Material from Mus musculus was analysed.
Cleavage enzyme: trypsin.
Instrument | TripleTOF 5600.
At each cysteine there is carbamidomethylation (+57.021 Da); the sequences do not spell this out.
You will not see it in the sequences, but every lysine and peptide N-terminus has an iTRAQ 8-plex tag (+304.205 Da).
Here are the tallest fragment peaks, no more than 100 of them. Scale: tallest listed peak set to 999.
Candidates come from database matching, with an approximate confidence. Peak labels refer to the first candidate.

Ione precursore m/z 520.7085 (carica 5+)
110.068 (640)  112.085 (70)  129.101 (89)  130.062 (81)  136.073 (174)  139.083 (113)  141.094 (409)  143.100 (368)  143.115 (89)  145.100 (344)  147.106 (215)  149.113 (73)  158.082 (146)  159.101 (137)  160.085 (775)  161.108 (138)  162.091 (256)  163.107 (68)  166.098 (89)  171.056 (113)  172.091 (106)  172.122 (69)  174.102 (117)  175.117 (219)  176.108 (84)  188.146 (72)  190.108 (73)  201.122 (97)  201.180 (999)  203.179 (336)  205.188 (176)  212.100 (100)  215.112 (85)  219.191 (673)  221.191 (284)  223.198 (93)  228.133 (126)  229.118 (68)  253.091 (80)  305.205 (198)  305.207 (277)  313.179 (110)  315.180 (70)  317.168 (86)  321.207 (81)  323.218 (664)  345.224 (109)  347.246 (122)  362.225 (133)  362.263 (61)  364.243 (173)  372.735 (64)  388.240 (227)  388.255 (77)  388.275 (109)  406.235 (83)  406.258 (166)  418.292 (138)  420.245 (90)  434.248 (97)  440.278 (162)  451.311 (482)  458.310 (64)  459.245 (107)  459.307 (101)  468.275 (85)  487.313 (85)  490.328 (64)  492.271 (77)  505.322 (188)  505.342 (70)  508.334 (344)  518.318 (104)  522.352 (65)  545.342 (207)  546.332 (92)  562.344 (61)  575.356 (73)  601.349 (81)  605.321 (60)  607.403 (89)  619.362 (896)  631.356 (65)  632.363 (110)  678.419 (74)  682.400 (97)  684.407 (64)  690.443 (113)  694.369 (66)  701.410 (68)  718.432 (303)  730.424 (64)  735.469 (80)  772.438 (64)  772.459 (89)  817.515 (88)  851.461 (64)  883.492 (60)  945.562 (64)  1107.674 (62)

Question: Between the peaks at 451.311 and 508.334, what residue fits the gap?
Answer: The observed gap, 57.023, agrees with the residue mass of glycine (G), 57.021.

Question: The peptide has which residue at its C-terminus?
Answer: Lysine, written K.

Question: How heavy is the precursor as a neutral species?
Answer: Multiplying (m/z − 1.00728) by 5 gives a neutral mass of 2598.506 Da.

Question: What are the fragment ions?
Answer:
451.311,y1 +K
508.334,y2 +G
607.403,y3 +V
735.469,y5 +GA
406.258,b1 +T
505.322,b2 +V
619.362,b3 +N
718.432,b4 +V
817.515,b5 +V
945.562,b6 +Q
490.328,y2-H2O
883.492,y11-NH3++
487.313,b2-H2O
601.349,b3-H2O
701.410,b4-NH3
690.443,a4

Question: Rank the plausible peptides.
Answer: TVNVVQFEPNKGAVGK, probability 99%